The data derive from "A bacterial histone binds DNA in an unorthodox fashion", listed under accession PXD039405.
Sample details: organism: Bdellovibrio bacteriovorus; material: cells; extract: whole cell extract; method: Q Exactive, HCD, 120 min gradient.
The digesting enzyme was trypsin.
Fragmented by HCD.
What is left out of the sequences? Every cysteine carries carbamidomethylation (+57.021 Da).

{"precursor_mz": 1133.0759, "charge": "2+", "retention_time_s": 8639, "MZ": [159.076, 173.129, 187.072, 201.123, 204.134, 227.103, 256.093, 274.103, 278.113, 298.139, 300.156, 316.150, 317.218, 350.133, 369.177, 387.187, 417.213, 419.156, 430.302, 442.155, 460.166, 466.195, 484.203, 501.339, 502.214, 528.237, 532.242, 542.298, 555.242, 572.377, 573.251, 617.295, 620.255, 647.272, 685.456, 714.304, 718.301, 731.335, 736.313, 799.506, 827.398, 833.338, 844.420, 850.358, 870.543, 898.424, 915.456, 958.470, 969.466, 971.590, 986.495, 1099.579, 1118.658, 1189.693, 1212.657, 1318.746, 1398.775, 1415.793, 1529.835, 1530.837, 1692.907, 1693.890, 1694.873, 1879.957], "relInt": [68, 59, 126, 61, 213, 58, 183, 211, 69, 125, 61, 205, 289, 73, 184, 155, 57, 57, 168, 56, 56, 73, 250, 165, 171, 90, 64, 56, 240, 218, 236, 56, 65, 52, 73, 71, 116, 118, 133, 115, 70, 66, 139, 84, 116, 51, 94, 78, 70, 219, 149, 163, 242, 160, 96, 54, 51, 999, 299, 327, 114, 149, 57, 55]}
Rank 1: DASLDAYNPEAFTANIAAIIGK
Confidence in the match: 99%
Modified residues: none
Chemical formula: C101H157N25O34
Theoretical neutral mass: 2264.1325 Da
Mass error: +2.1 ppm
Intensity explained: 77%
Bond coverage: 19 of 21
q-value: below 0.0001
Taxon: Bdellovibrio bacteriovorus
Observed mass: 2264.137 Da
Order taken from the database: D1-A2, G21-K22
Fragment annotation: a2 159.076; internal SL-28 173.129; b2 187.072; internal SL 201.123; y2 204.134; internal PE 227.103; b3-18 256.093; b3 274.103; internal YN 278.113; internal PEA 298.139; internal LDA 300.156; internal SLD 316.150; y3 317.218; internal DAY 350.133; b4-18 369.177; b4 387.187; y4 430.302; b5-18 484.203; y5 501.339; b5 502.214; b6-18 555.242; y6 572.377; b6 573.251; internal PEAFTA 617.295; y7 685.456; b7-18 718.301; b7 736.313; y8 799.506; b8-17 833.338; b8 850.358; y9 870.543; y10 971.590; y11 1118.658; y12 1189.693; y13 1318.746; y14-17 1398.775; y14 1415.793; y15 1529.835; y15 iso1 1530.837; y16 1692.907